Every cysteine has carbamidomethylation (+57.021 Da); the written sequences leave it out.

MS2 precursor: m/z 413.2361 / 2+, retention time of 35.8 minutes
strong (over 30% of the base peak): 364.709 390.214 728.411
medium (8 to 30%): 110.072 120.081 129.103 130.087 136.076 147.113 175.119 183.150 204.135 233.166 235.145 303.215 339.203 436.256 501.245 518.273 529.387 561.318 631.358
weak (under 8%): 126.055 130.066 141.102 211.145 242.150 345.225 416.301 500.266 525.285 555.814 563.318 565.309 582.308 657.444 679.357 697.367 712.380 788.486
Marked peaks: 147.113 -> y1, 204.135 -> y2, 390.214 -> y3, 518.273 -> y4, 631.358 -> y5, 728.411 -> y6, 364.709 -> y6^2+, 436.256 -> b4, 679.357 -> b6, 129.103 -> y1-18, 130.087 -> y1-17, 500.266 -> y4-18, 501.245 -> y4-17, 183.150 -> int(PL-28), 211.145 -> int(PL), 242.150 -> int(LQ), 339.203 -> int(PLQ), 525.285 -> int(PLQW), 582.308 -> int(PLQWG)
Call: PPLQWGK
Conf.: 0.99
Intensity explained: 70%; Protein match: ADP-ribosylhydrolase ARH1 (ADPRH, P54922); Observed mass: 824.458 Da

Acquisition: Origin (species): Homo sapiens. The digestion used trypsin. The fragments were produced by HCD.